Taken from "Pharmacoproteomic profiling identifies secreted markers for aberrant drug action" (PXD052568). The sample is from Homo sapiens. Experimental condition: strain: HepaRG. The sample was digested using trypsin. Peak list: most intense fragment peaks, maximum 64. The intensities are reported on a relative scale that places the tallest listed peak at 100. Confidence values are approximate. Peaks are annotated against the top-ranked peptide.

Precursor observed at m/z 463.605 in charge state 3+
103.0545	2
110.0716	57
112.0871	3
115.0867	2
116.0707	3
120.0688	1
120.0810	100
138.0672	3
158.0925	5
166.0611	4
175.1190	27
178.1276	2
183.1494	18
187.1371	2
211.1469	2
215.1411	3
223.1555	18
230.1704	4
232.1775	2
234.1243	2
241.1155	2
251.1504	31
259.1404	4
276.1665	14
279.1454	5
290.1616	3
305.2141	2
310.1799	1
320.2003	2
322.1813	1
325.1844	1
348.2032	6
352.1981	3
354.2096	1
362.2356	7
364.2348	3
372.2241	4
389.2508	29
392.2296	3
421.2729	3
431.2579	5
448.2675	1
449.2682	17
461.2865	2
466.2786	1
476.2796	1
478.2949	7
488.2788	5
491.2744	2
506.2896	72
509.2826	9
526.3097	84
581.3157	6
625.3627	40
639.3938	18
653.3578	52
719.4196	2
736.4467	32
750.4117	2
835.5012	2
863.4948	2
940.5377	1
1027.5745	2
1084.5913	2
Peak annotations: 175.1190 y1 +R; 276.1665 y2 +T; 389.2508 y3 +L; 526.3097 y4 +H; 639.3938 y5 +I; 320.2003 y5 2+; 736.4467 y6 +P; 940.5377 y8 +GF; 1027.5745 y9 +S; 362.2356 b1 +(tmtpro)-G; 449.2682 b2 +S; 506.2896 b3 +G; 653.3578 b4 +F; 750.4117 b5 +P; 863.4948 b6 +I; 158.0925 y1-NH3; 259.1404 y2-NH3; 372.2241 y3-NH3; 509.2826 y4-NH3; 719.4196 y6-NH3; 431.2579 b2-H2O; 488.2788 b3-H2O; 421.2729 a2; 478.2949 a3; 625.3627 a4; 835.5012 a6; 215.1411 int(LT); 223.1555 int(IH-CO); 251.1504 int(IH); 348.2032 int(PIH); 352.1981 int(HLT); 364.2348 int(IHL); 461.2865 int(PIHL); 110.0716 Imm-H; 112.0871 Imm-R-NH3; 120.0810 Imm-F; 305.2141 cleaved tag
Sequence: (tmtpro)-GSGFPIHLTR (prob. 0.99)
Modifications: a TMTpro tag on the N-terminus; Elemental formula: C57[13C]7H102N16[15N]2O16; Explained intensity: 90%; Cleavages seen: 9 of 9; Protein: Cytochrome P450 7B1 (CYP7B1, O75881); Residues: 334-343; Species: Homo sapiens; Order taken from the database: none